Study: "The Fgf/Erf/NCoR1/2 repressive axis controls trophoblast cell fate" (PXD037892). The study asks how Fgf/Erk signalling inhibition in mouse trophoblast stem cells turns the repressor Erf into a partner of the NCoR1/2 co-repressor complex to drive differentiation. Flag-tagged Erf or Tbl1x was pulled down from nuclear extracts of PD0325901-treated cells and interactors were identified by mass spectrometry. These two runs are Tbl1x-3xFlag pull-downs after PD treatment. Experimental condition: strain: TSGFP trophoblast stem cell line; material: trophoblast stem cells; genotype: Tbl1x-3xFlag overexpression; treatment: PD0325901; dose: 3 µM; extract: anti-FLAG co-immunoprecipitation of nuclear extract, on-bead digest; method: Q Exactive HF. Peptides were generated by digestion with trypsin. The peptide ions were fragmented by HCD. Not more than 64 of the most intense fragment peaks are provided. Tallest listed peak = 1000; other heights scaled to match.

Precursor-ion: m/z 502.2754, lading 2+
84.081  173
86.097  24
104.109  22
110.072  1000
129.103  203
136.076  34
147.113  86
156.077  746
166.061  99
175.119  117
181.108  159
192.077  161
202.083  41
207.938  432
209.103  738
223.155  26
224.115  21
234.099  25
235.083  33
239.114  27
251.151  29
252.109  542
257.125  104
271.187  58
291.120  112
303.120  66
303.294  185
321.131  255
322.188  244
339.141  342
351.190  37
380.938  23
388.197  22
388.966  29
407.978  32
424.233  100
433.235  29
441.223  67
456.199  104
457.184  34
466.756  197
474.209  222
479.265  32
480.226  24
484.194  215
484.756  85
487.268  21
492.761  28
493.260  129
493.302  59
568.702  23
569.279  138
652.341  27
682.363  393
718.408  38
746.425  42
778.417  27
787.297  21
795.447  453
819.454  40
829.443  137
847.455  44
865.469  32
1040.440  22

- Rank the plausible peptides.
  AHLIQHER 99%

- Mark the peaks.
  y1 (175.119), y3 (441.223), y4 (569.279), y5 (682.363), y6 (795.447), y7^2 (466.756), b2 (209.103), b3 (322.188), y6-NH3 (778.417), a2 (181.108), int. HL-CO (223.155), int. HL (251.151), imm L/I (86.097), imm H (110.072)

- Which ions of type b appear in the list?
  b2 and b3.

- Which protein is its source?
  Zinc finger protein 655 (Znf655, Q9CZP3), residues 508 to 515.